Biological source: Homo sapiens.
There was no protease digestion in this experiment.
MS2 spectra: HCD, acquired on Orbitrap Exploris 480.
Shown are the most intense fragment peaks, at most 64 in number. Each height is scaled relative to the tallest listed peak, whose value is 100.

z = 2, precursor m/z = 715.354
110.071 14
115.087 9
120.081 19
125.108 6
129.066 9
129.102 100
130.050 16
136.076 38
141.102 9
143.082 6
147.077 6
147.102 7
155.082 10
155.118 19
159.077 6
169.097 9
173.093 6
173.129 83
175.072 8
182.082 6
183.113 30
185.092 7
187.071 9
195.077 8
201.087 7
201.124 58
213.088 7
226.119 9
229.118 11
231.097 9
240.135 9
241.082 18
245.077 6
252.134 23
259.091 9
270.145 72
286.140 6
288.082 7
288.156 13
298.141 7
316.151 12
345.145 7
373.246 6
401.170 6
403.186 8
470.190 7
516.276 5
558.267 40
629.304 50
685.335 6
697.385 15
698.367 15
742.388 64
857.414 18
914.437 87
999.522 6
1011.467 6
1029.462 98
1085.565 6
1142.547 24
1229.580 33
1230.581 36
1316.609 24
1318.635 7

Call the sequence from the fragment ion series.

The precursor appears at m/z 715.354 with charge 2+; its neutral mass is 1428.693 Da.

y ions in order from the C-terminus, measured from water plus a proton (19.018):
y1 182.082: +163.064 = Y
y2 345.145: +163.063 = Y
y4 558.267: +213.122 = a gap that may be G + R, or N + V (this step gives no order)
y5 629.304: +71.037 = A
y6 742.388: +113.084 = L/I
y7 857.414: +115.026 = D
y8 914.437: +57.023 = G
y9 1029.462: +115.025 = D
y10 1142.547: +113.085 = L/I
y11 1229.580: +87.033 = S
y12 1316.609: +87.029 = S
Final y -> MH+: 113.09 = L/I

The b ladder begins at 1.007 (a proton) and is read from the N-terminus:
b2 201.124: +200.117 = a gap that may be L/I + S, or T + V (this step gives no order)
b3 288.156: +87.032 = S
b 1085.565: +797.409 = a stretch that the mass alone does not identify
From the last b ion up to MH+ less water: 326.13 = a mass that would fit Y + Y

These singly charged ions give only part of the sequence: LSSLDGDLA[213.122 Da]YY. Each L may be isoleucine.

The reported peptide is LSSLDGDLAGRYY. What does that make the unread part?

213.122: GR, 213.123 by calculation
The whole peptide comes to 1428.689 Da, against 1428.693 measured.

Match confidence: very strong
Marked peaks:
  129.066 AG internal
  136.076 immonium Y
  147.077 SS-CO internal
  173.129 a2
  175.072 SS internal
  182.082 y1
  183.113 b2-H2O
  201.124 b2
  229.118 LD internal
  270.145 b3-H2O
  286.140 LDG internal
  288.082 DGD internal
  288.156 b3
  298.141 SLD-H2O internal
  316.151 SLD internal
  345.145 y2
  558.267 y4
  629.304 y5
  742.388 y6
  857.414 y7
  914.437 y8
  1029.462 y9
  1085.565 b11
  1142.547 y10
  1229.580 y11
  1230.581 y11 M+1
  1316.609 y12